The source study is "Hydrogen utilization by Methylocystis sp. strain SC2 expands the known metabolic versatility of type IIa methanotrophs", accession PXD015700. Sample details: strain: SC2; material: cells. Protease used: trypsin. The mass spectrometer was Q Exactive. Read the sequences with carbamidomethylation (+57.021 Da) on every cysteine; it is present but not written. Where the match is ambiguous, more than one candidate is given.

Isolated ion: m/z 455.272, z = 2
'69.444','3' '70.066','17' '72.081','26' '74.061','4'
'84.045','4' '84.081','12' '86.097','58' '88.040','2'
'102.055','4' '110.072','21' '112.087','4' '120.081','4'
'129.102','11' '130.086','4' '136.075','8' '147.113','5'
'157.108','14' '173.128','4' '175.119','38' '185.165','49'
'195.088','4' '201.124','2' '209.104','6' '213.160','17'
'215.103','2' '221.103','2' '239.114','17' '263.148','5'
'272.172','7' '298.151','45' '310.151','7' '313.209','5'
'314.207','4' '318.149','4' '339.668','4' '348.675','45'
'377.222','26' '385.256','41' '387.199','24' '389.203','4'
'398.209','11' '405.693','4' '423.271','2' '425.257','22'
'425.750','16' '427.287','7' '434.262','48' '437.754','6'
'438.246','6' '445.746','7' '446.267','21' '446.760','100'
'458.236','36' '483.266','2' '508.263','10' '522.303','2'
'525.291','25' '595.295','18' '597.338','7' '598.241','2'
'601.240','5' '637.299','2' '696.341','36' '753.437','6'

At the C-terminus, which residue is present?
Arginine [R].

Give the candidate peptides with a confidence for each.
RRPDLPR
Match confidence: 95%
Other contenders: none in contention

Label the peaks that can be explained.
446.76 -> precursor-NH3^2, 86.10 -> imm(L/I), 385.26 -> y3, 175.12 -> y1, 377.22 -> y6^2, 525.29 -> b4, 446.27 -> precursor-H2O^2, 70.07 -> imm(P), 157.11 -> y1-H2O, 508.26 -> b4-NH3, 597.34 -> y5, 272.17 -> y2, 753.44 -> y6, 263.15 -> b4^2, 313.21 -> b2, 112.09 -> imm(R-NH3), 88.04 -> imm(D)
Probable co-eluting peptide: LVTHAPDR/2 at m/z 454.75, with 213.16 -> b2, 314.21 -> b3, 387.20 -> y3, 458.24 -> y4, 522.30 -> b5, 595.30 -> y5, 696.34 -> y6